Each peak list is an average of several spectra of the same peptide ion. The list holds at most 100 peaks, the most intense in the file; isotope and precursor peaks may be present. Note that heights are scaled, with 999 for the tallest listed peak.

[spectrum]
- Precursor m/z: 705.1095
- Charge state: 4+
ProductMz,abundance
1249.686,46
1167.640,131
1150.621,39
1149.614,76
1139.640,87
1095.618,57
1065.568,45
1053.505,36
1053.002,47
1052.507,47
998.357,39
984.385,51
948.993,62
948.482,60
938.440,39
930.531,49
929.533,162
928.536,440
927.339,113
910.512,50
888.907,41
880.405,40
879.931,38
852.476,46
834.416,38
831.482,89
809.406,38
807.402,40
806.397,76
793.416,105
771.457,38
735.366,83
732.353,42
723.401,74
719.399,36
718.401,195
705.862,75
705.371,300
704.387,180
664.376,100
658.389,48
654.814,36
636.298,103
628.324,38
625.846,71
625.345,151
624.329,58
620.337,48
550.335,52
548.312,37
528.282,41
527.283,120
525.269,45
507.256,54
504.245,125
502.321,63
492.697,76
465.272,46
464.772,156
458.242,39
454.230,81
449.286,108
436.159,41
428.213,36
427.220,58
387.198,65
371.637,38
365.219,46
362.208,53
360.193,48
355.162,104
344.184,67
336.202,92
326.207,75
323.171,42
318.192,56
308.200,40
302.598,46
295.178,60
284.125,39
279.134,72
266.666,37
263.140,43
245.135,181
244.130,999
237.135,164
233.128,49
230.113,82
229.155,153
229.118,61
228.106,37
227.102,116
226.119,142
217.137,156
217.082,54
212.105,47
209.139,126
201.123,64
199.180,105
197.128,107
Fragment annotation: 502.321 (y4); 718.401 (y6); 831.482 (y7); 928.536 (y8); 464.772 (y8^2+); 237.135 (b2); 336.202 (b3); 449.286 (b4); 550.335 (b5); 664.376 (b7); 793.416 (b8); 888.907 (b14^2+); 910.512 (y8-H2O); 318.192 (b3-H2O); 266.666 (b5-H2O^2+); 295.178 (b6-H2O^2+); 209.139 (a2); 284.125 (GEP internal); 427.220 (PLTD internal); 984.385 (PC(gsh)IHDL internal); 465.272 (y8^2+ isotope); 719.399 (y6 isotope); 929.533 (y8 isotope); 930.531 (y8 2nd isotope)
Sequence: HVVITGGEPC(gsh)IHDLLPLTDLLEK
Probability correct: 99%
Alternative assignments: nothing close
Modified residues: glutathionylation on C10; Molecular formula: C123H201N31O40S2; Theoretical neutral mass: 2816.4089 Da; Cleavages seen: 11 of 22; Taxon: Escherichia coli

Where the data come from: The sample was sourced from Escherichia coli. Tandem mass spectra were obtained by HCD.